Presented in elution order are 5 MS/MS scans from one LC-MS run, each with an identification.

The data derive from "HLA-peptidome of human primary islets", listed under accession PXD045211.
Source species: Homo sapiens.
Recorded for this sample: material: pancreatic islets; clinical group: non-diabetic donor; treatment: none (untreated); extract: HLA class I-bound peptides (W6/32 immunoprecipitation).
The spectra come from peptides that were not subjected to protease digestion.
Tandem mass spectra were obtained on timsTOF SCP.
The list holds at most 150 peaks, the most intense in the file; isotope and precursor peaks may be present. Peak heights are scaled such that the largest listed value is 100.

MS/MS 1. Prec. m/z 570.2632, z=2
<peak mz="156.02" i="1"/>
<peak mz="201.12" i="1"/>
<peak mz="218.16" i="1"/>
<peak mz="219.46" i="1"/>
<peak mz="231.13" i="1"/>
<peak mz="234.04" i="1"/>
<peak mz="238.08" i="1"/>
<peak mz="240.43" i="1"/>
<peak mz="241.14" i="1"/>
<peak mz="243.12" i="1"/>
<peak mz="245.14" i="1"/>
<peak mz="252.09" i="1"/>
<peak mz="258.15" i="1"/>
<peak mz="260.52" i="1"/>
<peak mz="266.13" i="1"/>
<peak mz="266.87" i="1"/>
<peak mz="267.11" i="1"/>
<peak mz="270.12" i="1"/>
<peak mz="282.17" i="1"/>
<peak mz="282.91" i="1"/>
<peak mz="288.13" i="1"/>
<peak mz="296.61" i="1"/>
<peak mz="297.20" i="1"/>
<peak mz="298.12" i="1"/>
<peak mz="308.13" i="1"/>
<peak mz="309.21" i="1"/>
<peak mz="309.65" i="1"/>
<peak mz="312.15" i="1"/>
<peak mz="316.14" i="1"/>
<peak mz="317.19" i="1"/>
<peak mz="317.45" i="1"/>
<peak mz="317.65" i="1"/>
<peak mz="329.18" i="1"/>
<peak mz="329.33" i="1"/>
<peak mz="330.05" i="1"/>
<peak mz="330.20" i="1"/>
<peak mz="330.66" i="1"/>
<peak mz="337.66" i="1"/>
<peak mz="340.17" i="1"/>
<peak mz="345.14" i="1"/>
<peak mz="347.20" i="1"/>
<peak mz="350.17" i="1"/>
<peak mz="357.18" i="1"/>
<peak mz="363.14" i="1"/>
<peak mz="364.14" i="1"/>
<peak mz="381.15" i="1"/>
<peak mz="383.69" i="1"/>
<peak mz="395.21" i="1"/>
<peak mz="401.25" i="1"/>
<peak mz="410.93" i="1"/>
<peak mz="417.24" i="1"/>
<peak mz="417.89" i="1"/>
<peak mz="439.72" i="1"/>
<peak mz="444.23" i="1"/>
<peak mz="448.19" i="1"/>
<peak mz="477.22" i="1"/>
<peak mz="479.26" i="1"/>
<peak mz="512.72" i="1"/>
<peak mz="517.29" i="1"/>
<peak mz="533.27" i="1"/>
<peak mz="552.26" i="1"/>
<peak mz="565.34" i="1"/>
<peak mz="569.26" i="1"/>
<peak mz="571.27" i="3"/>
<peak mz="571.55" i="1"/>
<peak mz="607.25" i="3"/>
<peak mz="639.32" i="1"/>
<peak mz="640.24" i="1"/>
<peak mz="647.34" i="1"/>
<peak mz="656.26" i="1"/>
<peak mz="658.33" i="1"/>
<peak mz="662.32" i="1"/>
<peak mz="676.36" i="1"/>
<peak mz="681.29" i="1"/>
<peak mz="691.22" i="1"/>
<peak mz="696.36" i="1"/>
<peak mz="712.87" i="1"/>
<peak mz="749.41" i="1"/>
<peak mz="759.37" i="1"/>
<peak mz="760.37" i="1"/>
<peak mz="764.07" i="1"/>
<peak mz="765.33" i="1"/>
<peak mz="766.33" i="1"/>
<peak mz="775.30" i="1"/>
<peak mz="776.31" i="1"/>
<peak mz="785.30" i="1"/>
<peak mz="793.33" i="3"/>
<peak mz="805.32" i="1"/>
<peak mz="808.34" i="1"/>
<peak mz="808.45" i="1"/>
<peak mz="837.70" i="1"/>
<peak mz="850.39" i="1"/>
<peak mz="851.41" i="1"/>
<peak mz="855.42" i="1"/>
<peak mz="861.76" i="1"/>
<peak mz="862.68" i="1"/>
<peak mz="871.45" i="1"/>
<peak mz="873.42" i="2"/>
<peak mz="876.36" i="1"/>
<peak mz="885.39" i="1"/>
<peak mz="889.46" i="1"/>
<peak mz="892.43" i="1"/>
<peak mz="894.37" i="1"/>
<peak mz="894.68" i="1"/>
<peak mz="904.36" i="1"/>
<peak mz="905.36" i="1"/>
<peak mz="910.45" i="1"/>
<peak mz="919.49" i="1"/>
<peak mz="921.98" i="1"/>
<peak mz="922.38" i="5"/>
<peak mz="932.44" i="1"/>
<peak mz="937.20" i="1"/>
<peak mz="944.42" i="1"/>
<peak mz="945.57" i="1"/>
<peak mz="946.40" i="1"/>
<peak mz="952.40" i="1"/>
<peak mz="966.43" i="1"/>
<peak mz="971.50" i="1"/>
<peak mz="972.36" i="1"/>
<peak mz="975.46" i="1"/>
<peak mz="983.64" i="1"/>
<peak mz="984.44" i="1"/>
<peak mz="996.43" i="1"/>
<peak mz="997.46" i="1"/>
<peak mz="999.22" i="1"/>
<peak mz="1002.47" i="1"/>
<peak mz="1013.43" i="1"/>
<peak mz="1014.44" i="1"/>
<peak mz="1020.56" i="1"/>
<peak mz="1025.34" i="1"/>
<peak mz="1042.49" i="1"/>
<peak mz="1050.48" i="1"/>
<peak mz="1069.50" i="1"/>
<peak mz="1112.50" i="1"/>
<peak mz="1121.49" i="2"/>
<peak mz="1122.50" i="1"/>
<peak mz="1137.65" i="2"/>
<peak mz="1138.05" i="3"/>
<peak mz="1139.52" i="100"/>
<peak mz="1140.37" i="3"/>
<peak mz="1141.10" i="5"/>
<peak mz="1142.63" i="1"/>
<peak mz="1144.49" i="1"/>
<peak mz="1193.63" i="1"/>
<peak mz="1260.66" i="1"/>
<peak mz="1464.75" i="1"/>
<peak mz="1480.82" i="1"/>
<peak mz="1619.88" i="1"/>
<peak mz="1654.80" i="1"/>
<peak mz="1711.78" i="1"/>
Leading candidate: HENPEWEKA 90%
Elemental formula: C50H70N14O17
Monoisotopic mass: 1138.5043 Da
Precursor error: +6.6 ppm
Observed mass: 1138.512 Da
Assigned peaks:
347.20: y3
533.27: y4
662.32: y5
759.37: y6
873.42: y7
1002.47: y8
267.11: b2
381.15: b3
607.25: b5
793.33: b6
922.38: b7
1050.48: b8
201.12: y2-NH3
329.18: y3-H2O
855.42: y7-H2O
984.44: y8-H2O
363.14: b3-H2O
904.36: b7-H2O
765.33: a6
894.37: a7
1139.52: p
364.14: b3-H2O isotope
760.37: y6 isotope
766.33: a6 isotope

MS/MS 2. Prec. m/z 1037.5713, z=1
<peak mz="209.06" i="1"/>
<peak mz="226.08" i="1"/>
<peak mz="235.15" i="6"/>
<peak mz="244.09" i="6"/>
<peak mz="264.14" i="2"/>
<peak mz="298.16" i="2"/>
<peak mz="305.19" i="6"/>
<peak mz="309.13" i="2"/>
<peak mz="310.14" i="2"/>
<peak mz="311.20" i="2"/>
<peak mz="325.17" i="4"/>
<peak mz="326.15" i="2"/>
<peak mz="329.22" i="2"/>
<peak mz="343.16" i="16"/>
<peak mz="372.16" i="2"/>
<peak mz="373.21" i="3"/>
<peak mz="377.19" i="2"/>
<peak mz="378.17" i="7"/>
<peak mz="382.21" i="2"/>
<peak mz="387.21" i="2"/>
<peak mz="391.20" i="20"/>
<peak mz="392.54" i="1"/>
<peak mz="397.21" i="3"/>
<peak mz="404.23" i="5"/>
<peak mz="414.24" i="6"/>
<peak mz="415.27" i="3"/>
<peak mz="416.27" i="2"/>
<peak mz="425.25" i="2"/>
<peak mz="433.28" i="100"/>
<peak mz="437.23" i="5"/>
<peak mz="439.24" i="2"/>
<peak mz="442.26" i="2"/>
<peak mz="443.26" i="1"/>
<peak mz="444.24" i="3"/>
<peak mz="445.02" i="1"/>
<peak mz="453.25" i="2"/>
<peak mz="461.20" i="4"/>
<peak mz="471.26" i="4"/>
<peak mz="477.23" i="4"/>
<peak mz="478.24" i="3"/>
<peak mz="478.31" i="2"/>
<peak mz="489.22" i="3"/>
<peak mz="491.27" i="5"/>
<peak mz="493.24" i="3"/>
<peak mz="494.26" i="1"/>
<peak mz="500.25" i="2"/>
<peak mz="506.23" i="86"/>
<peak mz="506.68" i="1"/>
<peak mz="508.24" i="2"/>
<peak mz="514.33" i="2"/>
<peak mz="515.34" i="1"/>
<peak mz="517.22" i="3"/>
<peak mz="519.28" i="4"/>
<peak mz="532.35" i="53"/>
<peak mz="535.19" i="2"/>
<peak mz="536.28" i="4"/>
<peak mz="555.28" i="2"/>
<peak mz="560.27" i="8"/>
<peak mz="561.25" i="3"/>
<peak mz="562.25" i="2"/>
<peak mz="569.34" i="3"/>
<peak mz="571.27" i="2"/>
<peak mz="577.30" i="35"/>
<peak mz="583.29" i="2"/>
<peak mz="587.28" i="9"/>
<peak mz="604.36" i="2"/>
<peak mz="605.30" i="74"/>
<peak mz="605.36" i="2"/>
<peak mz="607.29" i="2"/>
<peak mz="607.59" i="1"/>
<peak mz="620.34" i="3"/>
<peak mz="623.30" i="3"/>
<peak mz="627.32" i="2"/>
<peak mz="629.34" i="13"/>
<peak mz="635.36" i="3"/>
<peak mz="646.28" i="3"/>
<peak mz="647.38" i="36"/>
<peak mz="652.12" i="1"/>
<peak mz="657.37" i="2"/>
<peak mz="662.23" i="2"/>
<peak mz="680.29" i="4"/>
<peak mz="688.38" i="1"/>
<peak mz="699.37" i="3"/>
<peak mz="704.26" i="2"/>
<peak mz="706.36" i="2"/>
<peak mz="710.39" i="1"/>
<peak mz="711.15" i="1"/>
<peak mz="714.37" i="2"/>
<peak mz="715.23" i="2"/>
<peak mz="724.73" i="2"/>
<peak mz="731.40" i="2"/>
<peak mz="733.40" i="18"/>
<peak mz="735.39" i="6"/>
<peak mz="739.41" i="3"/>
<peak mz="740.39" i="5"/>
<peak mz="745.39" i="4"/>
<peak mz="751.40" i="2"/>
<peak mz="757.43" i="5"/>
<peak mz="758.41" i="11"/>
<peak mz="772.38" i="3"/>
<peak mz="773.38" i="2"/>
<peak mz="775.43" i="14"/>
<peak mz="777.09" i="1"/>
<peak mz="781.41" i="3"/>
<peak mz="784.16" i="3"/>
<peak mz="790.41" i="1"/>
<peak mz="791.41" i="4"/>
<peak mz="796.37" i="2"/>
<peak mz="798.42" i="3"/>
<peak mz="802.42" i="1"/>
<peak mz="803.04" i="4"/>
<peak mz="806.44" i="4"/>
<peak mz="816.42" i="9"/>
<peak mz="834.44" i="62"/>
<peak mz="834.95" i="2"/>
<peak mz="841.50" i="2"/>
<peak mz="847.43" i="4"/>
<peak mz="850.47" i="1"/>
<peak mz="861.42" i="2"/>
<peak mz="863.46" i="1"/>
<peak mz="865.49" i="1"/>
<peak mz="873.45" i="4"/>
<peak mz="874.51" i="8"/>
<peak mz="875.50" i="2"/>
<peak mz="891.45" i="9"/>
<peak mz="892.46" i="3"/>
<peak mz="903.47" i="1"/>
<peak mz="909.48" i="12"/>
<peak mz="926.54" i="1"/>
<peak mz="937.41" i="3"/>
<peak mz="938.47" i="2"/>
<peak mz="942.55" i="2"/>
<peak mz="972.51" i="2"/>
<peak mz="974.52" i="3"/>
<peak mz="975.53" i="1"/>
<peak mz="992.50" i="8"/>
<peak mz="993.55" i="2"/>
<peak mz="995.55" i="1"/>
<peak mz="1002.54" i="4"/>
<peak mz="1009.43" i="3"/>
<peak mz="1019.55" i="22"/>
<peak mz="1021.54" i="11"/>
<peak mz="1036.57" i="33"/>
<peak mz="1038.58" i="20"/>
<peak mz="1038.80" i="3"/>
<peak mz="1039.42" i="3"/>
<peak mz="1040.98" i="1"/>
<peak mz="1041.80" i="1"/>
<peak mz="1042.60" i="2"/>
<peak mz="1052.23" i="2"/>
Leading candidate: YVQDVKTGK 99%
Elemental formula: C46H76N12O15
Monoisotopic mass: 1036.5553 Da
Precursor error: +8.4 ppm
Observed mass: 1036.564 Da
Assigned peaks:
305.19: y3
433.28: y4
532.35: y5
647.38: y6
775.43: y7
874.51: y8
391.20: b3
506.23: b4
605.30: b5
733.40: b6
834.44: b7
891.45: b8
415.27: y4-H2O
514.33: y5-H2O
757.43: y7-H2O
758.41: y7-NH3
587.28: b5-H2O
816.42: b7-H2O
873.45: b8-H2O
235.15: a2
478.24: a4
577.30: a5
806.44: a7
863.46: a8
1019.55: p-H2O
244.09: int. QD
311.20: int. VKT-H2O
329.22: int. VKT
343.16: int. VQD
444.24: int. DVKT
471.26: int. QDVK
515.34: y5-H2O isotope
875.50: y8 isotope
892.46: b8 isotope

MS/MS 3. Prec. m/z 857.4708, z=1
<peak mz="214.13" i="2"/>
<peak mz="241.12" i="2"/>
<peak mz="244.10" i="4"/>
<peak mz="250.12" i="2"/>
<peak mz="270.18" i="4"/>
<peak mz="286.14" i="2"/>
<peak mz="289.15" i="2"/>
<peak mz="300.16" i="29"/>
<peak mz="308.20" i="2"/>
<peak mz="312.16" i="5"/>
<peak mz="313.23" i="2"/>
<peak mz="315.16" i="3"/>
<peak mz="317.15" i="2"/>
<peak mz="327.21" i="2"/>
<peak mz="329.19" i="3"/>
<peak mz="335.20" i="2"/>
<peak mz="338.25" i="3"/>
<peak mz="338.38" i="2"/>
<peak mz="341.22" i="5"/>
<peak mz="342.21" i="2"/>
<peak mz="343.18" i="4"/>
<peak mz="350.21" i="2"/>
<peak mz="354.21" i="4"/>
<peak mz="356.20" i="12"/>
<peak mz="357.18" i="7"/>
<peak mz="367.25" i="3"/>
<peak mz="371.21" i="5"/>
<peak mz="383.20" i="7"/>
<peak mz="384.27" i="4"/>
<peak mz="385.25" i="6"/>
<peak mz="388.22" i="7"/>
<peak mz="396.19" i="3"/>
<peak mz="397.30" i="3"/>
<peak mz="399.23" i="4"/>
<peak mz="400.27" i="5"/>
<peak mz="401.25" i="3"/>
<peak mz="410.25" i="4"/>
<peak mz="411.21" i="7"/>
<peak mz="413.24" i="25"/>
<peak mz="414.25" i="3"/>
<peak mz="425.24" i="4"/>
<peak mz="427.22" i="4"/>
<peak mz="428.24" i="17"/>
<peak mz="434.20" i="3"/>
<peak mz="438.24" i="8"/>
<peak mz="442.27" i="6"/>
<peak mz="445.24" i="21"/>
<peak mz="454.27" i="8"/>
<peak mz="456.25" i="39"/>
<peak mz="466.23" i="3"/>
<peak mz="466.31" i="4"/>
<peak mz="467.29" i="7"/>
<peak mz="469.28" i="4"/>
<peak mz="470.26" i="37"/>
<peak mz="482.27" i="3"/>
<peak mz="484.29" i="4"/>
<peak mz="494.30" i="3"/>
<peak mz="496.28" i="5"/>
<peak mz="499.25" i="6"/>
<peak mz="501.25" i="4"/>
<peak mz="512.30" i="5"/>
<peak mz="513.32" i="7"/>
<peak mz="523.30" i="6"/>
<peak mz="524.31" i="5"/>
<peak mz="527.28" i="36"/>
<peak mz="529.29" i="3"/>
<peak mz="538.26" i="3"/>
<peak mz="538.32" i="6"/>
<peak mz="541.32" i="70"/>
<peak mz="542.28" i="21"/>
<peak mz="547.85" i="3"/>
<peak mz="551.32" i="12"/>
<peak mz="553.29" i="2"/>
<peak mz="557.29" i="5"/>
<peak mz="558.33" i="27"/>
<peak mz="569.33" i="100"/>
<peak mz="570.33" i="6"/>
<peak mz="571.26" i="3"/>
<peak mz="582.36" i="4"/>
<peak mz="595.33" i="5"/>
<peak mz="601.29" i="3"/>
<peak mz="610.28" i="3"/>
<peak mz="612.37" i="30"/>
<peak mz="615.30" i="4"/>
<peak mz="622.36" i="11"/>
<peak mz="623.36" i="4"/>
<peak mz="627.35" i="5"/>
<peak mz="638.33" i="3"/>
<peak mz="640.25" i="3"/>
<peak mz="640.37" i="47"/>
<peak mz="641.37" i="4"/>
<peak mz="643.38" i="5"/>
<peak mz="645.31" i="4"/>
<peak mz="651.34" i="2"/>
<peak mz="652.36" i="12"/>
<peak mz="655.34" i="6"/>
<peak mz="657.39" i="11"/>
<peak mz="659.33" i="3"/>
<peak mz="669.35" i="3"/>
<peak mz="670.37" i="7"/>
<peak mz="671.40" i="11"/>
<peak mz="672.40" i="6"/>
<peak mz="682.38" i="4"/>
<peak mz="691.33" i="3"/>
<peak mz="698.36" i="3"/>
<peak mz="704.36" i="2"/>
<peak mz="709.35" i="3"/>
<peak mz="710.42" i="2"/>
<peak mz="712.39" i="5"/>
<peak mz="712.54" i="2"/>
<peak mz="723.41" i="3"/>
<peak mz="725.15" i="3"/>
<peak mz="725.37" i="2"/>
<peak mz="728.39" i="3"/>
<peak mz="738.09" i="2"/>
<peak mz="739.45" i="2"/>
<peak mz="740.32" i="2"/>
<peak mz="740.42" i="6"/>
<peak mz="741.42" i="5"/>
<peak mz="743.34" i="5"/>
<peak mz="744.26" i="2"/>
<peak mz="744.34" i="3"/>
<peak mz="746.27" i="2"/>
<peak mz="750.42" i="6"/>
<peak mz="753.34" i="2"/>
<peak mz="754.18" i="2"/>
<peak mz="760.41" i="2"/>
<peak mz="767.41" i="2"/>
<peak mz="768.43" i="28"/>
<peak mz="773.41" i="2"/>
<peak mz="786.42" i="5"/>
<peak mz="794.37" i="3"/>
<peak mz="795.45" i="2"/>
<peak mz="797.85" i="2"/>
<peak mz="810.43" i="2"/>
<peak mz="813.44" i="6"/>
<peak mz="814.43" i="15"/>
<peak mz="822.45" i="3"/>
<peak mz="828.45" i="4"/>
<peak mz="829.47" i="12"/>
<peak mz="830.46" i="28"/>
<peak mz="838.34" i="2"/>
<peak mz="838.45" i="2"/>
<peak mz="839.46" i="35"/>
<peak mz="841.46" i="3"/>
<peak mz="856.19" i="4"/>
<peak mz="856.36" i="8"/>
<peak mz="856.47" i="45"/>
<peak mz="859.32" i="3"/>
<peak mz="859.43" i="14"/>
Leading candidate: GEIIGVAQA 99%
Elemental formula: C37H64N10O13
Monoisotopic mass: 856.4654 Da
Precursor error: -2.2 ppm
Observed mass: 856.464 Da
Assigned peaks:
289.15: y3
388.22: y4
445.24: y5
558.33: y6
300.16: b3
413.24: b4
470.26: b5
569.33: b6
640.37: b7
768.43: b8
551.32: b6-H2O
622.36: b7-H2O
750.42: b8-H2O
385.25: a4
442.27: a5
612.37: a7
839.46: p-H2O
270.18: int. IGV
341.22: int. IGVA
356.20: int. GVAQ
570.33: b6 isotope
623.36: b7-H2O isotope
641.37: b7 isotope

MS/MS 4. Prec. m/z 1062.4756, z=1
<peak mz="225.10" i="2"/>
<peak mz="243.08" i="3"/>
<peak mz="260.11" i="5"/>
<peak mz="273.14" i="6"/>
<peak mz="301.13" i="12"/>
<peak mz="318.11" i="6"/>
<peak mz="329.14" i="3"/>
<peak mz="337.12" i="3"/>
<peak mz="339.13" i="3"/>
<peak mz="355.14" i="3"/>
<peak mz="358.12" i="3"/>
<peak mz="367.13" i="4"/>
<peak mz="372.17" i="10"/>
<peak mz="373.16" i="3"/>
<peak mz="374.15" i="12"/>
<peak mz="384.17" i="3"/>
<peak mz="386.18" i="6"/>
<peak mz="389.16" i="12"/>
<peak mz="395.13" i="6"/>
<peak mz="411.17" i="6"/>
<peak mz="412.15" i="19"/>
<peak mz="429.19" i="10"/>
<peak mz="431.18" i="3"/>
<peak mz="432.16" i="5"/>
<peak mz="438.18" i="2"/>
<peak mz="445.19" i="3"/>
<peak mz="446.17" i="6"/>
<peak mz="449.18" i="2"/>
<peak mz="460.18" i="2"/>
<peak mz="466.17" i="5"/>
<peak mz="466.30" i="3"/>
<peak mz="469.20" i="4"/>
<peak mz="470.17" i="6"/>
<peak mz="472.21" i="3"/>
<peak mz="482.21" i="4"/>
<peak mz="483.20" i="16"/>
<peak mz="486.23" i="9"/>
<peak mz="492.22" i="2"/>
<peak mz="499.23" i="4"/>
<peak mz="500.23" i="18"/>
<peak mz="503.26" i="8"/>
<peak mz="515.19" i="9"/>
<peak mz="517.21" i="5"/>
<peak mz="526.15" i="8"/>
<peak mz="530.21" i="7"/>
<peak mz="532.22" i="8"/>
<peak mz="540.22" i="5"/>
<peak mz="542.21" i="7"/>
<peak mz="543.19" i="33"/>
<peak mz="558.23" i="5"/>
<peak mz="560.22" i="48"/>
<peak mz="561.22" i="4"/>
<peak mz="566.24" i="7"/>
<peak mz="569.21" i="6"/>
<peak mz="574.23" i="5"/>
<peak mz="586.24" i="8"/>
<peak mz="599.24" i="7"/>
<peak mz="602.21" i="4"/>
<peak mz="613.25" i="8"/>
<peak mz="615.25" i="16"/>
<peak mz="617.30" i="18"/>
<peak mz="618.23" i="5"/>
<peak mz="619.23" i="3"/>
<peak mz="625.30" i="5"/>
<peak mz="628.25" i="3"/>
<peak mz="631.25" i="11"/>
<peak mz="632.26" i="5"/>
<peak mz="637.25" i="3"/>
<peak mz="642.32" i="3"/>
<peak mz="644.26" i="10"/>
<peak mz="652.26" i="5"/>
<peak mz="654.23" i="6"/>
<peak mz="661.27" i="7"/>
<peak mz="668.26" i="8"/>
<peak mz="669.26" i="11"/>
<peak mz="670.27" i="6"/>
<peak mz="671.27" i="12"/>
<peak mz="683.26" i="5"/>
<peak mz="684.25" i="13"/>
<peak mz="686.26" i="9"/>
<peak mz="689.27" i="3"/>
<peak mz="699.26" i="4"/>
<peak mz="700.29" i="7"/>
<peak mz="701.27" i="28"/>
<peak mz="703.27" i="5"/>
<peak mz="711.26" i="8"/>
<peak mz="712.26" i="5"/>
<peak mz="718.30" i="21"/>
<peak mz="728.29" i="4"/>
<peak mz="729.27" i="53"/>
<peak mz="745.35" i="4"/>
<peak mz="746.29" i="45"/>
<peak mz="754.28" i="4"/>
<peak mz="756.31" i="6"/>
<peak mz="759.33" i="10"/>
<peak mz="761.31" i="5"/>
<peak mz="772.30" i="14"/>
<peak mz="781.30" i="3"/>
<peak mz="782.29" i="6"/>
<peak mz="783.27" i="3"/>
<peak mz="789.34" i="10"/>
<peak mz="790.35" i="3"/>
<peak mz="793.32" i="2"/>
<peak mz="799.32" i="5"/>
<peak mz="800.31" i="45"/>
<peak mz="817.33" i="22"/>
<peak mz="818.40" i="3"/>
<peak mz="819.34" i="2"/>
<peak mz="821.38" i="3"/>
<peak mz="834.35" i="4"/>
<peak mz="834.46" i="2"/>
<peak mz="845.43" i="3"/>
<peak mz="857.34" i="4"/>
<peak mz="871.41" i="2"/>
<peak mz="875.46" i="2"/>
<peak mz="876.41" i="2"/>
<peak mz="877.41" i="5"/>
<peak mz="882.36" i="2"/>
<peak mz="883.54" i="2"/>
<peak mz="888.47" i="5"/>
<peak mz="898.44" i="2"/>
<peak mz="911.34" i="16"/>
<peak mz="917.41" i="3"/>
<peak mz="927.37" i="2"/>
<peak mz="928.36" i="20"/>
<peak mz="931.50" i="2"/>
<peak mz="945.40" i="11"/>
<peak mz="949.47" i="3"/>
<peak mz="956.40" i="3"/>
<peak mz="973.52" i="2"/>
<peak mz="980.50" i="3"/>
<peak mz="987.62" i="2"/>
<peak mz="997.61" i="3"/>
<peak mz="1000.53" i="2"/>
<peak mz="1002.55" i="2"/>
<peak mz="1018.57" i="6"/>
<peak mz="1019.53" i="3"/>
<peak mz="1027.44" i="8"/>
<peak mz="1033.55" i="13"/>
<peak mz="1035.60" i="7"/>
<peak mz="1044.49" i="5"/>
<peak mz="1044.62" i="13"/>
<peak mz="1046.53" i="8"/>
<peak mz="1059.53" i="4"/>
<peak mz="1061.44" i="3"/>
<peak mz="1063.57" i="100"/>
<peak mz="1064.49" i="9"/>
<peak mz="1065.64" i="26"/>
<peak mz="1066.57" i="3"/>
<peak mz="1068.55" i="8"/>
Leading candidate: GEMQNWAQV 99%
Elemental formula: C45H67N13O15S
Monoisotopic mass: 1061.4600 Da
Precursor error: +7.8 ppm
Observed mass: 1061.468 Da
Assigned peaks:
503.26: y4
617.30: y5
745.35: y6
876.41: y7
318.11: b3
446.17: b4
560.22: b5
746.29: b6
817.33: b7
945.40: b8
486.23: y4-NH3
542.21: b5-H2O
543.19: b5-NH3
728.29: b6-H2O
729.27: b6-NH3
799.32: b7-H2O
800.31: b7-NH3
927.37: b8-H2O
928.36: b8-NH3
532.22: a5
718.30: a6
789.34: a7
1044.49: p-H2O
372.17: int. NWA
374.15: int. MQN
386.18: int. WAQ
429.19: int. QNW
500.23: int. QNWA
561.22: b5 isotope
790.35: a7 isotope

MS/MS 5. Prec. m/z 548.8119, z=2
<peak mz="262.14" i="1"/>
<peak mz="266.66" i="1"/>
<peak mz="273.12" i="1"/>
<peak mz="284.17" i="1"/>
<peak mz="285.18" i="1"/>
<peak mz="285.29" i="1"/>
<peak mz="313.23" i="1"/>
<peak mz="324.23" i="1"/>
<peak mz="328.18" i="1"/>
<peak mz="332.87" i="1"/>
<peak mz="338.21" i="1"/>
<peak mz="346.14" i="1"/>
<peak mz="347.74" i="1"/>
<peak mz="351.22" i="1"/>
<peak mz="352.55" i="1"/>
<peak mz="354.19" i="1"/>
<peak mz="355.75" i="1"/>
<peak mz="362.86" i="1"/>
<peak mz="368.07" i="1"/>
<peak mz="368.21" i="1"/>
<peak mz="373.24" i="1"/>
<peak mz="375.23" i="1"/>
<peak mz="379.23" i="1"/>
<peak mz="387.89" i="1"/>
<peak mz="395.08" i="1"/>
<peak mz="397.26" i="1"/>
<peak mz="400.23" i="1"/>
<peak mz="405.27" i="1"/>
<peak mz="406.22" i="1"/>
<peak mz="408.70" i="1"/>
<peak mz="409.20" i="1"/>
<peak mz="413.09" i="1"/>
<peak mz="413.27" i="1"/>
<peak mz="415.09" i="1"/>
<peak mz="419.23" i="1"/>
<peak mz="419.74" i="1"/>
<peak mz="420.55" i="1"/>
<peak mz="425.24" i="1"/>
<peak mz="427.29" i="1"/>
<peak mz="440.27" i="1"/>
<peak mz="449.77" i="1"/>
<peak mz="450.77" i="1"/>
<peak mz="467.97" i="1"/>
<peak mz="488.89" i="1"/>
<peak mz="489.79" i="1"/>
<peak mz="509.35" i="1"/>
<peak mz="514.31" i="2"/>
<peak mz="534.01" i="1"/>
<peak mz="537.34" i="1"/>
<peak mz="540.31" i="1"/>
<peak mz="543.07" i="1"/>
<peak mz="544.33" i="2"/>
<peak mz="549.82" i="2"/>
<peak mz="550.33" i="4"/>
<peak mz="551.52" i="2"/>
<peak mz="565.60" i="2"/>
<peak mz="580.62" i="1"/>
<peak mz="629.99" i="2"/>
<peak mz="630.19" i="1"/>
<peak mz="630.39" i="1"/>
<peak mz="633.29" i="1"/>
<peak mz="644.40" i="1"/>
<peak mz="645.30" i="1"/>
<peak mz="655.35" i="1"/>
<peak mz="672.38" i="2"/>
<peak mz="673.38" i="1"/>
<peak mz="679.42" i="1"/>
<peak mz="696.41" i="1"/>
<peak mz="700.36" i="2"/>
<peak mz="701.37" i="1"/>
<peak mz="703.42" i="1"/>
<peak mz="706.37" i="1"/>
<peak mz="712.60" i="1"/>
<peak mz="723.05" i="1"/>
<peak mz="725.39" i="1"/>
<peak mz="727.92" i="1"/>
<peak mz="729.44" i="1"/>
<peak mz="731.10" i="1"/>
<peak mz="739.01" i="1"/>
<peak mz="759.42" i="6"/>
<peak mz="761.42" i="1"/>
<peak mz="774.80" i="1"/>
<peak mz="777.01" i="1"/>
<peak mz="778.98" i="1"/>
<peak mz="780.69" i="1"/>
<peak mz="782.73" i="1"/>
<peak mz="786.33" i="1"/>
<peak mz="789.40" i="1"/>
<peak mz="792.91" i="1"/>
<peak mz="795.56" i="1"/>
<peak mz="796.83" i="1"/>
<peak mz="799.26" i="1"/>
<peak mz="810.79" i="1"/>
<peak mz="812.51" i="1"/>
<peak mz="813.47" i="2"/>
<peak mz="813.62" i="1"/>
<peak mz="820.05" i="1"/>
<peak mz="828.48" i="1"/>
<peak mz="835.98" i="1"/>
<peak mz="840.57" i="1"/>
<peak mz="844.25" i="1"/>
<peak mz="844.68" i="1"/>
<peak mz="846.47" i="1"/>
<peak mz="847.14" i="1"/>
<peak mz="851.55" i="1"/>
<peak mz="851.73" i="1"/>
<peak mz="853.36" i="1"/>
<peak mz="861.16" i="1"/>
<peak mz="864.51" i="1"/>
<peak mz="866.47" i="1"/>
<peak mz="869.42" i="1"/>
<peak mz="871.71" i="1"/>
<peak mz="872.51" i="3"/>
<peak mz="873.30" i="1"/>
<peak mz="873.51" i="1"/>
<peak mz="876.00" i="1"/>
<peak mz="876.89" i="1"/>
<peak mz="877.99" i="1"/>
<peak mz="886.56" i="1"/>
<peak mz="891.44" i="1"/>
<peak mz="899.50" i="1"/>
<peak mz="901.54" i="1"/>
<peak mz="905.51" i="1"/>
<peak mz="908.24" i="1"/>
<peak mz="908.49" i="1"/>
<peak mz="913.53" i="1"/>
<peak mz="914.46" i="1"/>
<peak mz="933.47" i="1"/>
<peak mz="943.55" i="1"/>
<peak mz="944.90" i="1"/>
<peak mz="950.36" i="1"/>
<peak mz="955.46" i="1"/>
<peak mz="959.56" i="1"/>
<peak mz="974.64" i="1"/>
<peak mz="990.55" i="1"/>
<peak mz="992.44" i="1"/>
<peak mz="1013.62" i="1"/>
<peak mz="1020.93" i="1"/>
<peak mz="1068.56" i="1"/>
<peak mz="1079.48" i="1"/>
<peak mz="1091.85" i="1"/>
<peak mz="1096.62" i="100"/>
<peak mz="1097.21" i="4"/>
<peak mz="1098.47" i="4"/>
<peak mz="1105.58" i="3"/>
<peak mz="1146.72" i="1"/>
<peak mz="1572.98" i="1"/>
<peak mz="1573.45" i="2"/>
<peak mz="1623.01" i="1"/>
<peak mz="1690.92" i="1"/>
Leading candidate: (pyro)-QLLSQFLKH 90%
Elemental formula: C52H81N13O13
Monoisotopic mass: 1095.6077 Da
Precursor error: +1.4 ppm
Observed mass: 1095.609 Da
Assigned peaks:
284.17: y2
397.26: y3
544.33: y4
672.38: y5
759.42: y6
872.51: y7
338.21: b3
425.24: b4
700.36: b6
813.47: b7
655.35: y5-NH3
328.18: y5-NH3²⁺
540.31: p-NH3²⁺
1096.62: p
285.18: y2 isotope
673.38: y5 isotope
701.37: b6 isotope
873.51: y7 isotope